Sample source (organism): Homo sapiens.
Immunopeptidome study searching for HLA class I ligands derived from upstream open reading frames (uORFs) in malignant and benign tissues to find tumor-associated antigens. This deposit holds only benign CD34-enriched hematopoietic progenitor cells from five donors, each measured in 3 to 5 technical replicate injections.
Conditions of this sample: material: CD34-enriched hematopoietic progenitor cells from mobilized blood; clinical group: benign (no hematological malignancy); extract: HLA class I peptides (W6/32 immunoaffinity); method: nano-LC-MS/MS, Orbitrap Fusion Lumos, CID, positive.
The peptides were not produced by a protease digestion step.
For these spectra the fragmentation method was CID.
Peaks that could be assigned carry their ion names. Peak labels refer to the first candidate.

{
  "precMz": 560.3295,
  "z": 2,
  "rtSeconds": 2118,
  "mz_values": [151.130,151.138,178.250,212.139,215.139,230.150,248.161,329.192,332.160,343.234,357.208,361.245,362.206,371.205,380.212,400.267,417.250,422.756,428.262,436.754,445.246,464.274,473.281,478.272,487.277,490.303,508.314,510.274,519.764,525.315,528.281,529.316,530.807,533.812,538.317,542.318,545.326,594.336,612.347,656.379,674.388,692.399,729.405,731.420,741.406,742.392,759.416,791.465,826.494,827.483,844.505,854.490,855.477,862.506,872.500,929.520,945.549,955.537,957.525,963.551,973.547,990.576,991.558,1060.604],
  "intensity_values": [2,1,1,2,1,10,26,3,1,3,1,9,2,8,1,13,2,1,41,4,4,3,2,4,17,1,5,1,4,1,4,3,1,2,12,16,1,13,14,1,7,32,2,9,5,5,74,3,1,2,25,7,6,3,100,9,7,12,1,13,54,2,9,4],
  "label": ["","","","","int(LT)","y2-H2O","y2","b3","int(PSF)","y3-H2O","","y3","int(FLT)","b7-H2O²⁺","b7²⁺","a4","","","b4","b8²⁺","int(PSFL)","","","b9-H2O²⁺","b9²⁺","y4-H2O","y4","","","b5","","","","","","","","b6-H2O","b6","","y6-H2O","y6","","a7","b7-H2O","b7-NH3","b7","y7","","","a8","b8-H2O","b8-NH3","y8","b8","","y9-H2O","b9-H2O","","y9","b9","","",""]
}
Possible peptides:
1. RTAVPSFLTK (confidence 99%)
Modified residues: none; Chemical formula: C51H86N14O14; Mass error: -0.3 ppm; Intensity explained: 86%; Protein match: UAP56-interacting factor (FYTTD1, Q96QD9); Precursor neutral mass: 1118.644 Da; Order not fixed by the main ion series: none